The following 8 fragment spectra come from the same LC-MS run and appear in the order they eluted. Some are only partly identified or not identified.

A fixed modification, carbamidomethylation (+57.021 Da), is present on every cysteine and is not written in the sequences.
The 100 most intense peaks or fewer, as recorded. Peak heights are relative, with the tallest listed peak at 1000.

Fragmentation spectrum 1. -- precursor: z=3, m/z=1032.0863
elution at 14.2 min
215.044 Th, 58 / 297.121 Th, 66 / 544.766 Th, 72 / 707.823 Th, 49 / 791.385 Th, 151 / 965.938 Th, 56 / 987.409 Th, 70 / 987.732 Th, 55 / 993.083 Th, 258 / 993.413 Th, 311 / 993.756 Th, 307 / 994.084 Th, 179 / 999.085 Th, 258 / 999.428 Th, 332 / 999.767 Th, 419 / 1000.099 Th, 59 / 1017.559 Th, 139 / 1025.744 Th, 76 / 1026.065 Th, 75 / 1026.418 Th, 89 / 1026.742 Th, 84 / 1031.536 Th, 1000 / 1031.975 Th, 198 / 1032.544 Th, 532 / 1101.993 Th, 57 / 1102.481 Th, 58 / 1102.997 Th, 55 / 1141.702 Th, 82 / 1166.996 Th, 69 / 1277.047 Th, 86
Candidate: unidentified

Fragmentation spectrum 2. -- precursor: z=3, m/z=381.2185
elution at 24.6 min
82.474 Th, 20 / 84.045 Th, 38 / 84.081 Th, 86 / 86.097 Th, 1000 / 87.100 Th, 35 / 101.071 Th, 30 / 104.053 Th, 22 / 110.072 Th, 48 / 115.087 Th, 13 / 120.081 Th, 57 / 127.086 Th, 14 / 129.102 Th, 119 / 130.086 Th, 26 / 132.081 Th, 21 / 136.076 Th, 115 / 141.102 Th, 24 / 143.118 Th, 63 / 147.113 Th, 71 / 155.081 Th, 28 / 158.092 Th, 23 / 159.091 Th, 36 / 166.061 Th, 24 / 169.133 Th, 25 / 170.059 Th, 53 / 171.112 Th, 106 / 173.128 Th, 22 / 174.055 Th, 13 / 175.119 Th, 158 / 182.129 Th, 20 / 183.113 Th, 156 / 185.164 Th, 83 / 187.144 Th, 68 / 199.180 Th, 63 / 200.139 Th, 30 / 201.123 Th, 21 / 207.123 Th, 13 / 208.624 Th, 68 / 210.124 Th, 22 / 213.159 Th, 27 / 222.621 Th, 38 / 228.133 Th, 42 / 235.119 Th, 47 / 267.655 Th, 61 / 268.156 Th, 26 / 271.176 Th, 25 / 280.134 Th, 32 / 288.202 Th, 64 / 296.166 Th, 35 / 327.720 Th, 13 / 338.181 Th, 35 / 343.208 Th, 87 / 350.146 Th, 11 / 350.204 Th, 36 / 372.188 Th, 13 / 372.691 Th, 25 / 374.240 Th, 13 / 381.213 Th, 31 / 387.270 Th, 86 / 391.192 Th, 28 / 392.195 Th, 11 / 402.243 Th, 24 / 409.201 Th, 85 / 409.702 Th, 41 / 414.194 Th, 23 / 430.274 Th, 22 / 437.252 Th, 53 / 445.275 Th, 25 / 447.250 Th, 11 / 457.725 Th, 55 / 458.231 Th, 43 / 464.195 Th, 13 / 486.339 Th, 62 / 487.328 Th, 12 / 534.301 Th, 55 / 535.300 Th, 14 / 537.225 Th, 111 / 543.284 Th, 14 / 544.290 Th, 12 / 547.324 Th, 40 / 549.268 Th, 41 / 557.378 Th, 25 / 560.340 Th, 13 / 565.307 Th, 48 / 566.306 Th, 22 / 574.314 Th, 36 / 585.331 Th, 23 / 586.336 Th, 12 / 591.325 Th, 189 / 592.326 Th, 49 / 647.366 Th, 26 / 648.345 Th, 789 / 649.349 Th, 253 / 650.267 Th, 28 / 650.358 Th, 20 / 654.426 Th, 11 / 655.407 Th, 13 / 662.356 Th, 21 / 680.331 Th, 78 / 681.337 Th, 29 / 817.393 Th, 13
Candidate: unassigned
A peptide near this m/z would explain some peaks: IGGPVYR (2+), giving 171.112 b2, 175.119 y1, 228.133 b3, 338.181 y2, 437.252 y3, 534.301 y4, 591.325 y5, 648.345 y6

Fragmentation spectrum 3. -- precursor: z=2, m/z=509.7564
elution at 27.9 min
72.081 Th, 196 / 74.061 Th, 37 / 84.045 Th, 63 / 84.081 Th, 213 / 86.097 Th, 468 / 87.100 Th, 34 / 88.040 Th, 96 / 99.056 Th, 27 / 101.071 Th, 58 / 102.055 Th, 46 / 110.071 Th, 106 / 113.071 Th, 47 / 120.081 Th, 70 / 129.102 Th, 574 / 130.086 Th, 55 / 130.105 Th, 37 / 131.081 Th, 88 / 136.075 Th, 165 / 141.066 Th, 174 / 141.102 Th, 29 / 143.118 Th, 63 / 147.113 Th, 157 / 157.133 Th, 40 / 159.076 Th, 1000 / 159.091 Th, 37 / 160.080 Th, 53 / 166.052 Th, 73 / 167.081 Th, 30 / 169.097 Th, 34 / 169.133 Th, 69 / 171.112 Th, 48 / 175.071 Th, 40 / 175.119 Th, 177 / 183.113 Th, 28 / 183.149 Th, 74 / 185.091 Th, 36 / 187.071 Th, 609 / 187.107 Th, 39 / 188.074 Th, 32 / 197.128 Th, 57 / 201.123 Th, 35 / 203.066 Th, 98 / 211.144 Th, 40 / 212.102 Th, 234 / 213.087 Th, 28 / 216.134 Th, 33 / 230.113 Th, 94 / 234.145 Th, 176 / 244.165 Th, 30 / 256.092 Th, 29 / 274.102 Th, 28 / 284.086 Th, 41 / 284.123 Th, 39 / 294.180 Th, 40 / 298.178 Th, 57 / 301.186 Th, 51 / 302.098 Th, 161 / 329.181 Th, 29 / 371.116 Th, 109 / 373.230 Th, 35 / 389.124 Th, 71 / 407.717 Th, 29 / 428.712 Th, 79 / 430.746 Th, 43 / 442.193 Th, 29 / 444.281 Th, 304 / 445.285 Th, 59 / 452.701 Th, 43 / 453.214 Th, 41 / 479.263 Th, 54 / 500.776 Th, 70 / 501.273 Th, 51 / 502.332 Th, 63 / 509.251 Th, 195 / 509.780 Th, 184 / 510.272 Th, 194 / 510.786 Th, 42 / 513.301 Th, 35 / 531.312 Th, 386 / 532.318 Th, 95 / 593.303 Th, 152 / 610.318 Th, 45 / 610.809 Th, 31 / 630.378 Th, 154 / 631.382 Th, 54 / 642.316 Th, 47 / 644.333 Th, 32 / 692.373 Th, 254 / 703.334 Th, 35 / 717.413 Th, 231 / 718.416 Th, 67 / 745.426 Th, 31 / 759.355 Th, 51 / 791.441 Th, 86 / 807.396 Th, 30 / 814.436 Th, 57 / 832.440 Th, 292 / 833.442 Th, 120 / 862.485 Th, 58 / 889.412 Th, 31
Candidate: unassigned

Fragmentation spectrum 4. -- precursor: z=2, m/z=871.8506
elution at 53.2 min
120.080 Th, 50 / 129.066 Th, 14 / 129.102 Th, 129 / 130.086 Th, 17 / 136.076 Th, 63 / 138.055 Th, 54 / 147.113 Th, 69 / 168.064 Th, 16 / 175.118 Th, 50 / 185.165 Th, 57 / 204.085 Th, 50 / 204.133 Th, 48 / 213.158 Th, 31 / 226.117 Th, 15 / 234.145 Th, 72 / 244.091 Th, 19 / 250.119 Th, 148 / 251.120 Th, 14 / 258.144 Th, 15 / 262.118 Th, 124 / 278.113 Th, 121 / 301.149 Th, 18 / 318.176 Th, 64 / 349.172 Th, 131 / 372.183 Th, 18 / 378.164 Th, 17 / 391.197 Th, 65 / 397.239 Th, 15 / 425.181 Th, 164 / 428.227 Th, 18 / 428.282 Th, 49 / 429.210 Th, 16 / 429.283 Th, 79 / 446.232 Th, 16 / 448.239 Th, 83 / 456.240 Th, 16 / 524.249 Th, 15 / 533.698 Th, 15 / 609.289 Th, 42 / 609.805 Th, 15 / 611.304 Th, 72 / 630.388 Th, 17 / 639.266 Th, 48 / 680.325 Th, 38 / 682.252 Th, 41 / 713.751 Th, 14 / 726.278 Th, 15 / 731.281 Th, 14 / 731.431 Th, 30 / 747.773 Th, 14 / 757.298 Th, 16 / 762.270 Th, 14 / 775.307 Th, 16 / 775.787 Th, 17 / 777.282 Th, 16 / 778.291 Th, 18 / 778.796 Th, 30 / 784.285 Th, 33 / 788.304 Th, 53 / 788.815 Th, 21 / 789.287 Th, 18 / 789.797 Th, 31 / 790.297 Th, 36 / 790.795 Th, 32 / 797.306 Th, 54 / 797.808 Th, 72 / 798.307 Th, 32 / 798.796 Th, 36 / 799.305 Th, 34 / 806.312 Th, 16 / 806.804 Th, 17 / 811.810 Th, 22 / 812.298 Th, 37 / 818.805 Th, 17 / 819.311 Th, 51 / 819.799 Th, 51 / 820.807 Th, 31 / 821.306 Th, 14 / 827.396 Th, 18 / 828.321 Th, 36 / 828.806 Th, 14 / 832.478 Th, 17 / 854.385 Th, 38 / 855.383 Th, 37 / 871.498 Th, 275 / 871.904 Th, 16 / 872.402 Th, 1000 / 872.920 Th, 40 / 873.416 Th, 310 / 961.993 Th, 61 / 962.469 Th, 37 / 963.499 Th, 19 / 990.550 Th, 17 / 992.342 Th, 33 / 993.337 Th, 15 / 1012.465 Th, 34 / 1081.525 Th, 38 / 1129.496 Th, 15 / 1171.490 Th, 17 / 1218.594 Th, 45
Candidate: unassigned

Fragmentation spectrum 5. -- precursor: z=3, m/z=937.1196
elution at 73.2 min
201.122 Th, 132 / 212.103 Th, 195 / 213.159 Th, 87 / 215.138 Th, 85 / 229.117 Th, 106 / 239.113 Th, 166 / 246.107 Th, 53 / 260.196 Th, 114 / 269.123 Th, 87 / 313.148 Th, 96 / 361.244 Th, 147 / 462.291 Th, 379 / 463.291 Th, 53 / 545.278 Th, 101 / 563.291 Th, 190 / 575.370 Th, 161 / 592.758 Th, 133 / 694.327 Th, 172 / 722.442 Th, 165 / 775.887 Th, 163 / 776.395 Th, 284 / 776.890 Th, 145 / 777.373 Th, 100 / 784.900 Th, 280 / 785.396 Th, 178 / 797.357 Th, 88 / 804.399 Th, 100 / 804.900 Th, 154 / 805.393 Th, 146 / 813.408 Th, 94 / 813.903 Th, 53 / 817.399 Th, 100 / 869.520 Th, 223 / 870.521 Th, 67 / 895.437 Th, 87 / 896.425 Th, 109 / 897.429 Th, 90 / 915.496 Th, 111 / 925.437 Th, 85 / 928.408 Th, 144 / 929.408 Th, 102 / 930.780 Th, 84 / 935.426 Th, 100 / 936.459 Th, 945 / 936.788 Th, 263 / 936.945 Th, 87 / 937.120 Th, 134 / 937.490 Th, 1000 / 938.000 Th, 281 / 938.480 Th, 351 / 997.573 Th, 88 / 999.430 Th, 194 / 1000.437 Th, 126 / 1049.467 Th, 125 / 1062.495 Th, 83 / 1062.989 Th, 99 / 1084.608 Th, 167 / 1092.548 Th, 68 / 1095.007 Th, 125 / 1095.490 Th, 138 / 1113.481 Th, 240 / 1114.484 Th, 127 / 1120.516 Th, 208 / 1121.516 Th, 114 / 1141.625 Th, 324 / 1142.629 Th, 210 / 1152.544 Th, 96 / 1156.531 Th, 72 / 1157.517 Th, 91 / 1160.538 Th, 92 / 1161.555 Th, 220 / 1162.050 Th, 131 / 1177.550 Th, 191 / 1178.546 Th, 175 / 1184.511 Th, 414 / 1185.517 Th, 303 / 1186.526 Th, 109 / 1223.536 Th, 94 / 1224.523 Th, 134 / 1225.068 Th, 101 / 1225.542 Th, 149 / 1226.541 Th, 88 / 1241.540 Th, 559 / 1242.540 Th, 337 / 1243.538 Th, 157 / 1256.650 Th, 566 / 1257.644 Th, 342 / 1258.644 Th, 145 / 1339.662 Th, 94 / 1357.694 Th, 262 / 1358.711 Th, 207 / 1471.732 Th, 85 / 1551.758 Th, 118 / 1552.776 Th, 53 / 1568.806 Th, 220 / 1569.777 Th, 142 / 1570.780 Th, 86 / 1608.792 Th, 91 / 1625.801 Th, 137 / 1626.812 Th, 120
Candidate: no reliable match

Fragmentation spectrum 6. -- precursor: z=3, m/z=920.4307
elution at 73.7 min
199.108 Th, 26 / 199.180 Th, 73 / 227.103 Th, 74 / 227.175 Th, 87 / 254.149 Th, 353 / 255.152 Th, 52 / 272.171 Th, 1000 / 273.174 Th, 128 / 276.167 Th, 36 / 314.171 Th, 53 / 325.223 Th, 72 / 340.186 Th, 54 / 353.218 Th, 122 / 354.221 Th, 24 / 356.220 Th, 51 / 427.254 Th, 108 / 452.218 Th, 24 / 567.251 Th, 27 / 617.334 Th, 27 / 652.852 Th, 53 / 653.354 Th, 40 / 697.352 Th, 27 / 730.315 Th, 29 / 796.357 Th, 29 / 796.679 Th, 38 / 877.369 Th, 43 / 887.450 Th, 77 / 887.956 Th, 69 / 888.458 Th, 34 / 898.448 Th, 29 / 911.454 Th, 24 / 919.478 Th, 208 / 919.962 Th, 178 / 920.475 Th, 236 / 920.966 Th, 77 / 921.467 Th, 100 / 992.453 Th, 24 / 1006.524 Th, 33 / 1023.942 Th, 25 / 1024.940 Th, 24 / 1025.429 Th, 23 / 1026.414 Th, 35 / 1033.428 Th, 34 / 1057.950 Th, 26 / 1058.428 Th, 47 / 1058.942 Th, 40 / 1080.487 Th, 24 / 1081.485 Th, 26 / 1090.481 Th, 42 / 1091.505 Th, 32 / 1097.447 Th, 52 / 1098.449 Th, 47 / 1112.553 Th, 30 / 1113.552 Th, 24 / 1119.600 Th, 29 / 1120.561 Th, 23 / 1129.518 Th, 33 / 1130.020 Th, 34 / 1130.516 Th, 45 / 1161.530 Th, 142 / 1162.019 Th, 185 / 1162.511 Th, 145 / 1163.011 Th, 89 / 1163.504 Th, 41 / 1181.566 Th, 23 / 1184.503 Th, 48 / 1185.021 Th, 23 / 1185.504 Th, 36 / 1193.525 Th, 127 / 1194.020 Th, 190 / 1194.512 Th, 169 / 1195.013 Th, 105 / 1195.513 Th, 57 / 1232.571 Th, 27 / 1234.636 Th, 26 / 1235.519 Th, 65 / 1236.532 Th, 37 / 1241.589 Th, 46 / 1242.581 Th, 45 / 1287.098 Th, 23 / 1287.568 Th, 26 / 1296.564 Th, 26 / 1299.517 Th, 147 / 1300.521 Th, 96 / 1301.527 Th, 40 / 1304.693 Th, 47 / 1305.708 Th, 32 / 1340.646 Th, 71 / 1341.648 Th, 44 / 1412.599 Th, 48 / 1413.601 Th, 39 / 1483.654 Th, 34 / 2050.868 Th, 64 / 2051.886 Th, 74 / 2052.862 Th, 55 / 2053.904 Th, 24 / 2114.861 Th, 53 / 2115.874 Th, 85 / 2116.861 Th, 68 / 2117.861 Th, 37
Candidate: no peptide assigned

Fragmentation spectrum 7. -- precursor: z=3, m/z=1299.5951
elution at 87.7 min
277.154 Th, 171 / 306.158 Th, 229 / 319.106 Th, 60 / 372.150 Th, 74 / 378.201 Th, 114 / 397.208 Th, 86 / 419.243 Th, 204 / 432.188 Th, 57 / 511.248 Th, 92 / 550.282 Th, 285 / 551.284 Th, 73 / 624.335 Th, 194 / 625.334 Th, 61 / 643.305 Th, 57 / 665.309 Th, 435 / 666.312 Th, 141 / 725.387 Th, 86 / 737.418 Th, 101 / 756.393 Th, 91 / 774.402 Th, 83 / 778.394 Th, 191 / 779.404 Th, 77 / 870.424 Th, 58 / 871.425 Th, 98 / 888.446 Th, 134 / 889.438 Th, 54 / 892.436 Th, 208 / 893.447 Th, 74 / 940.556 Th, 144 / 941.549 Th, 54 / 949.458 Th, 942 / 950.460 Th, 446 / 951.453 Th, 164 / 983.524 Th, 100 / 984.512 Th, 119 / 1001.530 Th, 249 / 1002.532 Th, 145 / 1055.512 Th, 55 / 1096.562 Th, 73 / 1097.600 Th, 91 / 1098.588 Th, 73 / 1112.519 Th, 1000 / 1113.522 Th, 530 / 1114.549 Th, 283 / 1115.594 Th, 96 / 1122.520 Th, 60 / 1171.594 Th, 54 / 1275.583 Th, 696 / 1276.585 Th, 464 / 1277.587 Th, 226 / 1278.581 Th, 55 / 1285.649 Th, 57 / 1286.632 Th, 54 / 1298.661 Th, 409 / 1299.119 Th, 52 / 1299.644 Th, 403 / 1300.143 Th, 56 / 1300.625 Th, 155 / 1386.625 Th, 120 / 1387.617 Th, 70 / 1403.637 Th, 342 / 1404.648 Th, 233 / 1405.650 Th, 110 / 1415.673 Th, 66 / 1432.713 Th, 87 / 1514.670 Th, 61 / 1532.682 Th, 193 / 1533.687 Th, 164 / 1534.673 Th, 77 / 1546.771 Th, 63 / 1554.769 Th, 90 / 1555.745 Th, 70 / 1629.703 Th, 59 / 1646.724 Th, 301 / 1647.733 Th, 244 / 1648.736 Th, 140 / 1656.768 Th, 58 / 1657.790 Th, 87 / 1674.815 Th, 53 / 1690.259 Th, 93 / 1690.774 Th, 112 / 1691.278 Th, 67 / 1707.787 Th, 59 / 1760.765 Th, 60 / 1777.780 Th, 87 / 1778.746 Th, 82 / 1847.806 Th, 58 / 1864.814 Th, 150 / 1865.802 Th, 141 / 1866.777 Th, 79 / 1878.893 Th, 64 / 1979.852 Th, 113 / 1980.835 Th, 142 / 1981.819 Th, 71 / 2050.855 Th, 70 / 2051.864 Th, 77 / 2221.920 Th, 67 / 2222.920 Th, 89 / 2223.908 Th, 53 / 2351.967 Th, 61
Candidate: no confident match
A peptide near this m/z would explain some peaks: IYTPEGLNILGNM[+15.9949]IEGNADSMNEQYYGNIDMLMR (3+), giving 277.154 b2, 306.158 y2, 378.201 b3, 419.243 y3, 550.282 y4, 665.309 y5, 774.402 b7, 778.394 y6, 888.446 b8, 892.436 y7, 949.458 y8, 1001.530 b9, 1112.519 y9, 1275.583 y10, 1403.637 y11, 1432.713 b13, 1532.682 y12, 1646.724 y13, 1777.780 y14, 1864.814 y15, 2050.855 y17, 2221.920 y19

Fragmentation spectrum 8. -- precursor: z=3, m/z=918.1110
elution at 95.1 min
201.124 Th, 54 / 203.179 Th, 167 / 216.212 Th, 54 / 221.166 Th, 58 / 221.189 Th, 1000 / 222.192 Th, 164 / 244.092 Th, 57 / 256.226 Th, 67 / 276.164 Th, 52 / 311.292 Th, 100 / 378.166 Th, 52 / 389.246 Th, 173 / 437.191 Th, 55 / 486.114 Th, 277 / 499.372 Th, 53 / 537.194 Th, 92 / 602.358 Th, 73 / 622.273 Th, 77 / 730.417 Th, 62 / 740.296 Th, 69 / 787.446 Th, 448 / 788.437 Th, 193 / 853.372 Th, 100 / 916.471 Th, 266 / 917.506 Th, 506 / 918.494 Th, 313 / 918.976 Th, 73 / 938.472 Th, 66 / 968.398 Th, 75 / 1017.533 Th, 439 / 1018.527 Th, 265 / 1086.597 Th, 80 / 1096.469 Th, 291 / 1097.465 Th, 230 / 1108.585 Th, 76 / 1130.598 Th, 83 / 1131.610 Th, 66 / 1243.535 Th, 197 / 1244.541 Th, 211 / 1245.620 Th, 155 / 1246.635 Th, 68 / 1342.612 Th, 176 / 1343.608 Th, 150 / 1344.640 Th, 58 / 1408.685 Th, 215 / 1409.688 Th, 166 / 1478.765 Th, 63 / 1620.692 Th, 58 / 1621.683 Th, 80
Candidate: no confident match

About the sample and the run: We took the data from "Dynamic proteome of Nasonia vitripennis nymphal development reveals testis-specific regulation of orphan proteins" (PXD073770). The sample was prepared from Nasonia vitripennis. enzyme=trypsin. Acquisition instrument: Q Exactive HF.